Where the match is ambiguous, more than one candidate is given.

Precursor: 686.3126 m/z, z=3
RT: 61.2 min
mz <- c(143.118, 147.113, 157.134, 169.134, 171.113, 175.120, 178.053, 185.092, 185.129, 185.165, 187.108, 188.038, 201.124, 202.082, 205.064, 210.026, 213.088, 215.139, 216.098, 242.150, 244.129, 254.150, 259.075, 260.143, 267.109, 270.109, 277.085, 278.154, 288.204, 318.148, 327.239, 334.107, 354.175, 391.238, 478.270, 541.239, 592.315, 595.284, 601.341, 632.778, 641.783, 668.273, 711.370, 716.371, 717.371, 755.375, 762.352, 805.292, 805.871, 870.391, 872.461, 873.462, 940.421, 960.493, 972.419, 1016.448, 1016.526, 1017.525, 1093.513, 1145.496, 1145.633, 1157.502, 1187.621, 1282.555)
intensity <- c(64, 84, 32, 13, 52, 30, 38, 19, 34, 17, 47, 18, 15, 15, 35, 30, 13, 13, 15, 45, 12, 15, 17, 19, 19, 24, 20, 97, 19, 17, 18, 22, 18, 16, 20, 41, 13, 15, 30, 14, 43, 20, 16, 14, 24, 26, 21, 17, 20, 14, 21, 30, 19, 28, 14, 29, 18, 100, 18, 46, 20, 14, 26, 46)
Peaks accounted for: {"147.11": "y1", "278.15": "y2", "391.24": "y3", "478.27": "y4", "592.32": "y5", "755.38": "y6", "1016.45": "y8", "1145.50": "y9", "1282.56": "y10", "641.78": "y10^2+", "762.35": "y13^2+", "805.87": "y14^2+", "870.39": "y15^2+", "972.42": "y17^2+", "171.11": "b2", "318.15": "b3", "260.14": "y2-H2O", "632.78": "y10-H2O^2+", "940.42": "y17-CH4SO^2+", "254.15": "b3-CH4SO", "711.37": "b8-CH4SO", "143.12": "a2", "216.10": "int(SAG)", "242.15": "int(AGI)", "334.11": "int(GM[Oxidation]E)"}
Possible identities:
1. LGM[Oxidation]ESAGIHETC[Carbamidomethyl]YNSIMK, probability 0.99
PTMs: oxidation on M3 and carbamidomethylation on C12 | Elemental formula: C85H137N23O30S3 | Calculated monoisotopic mass: 2055.9064 Da | Bond coverage: 14 of 17 | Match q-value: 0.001 | Order not fixed by the main ion series: A6-I8, T11-C12

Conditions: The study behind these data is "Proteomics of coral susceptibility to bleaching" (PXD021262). Conditions of this sample: organism: Montipora capitata; material: coral tissue and skeletal matrix. enzyme=trypsin. The spectra come from Q Exactive, and fragmentation was by HCD.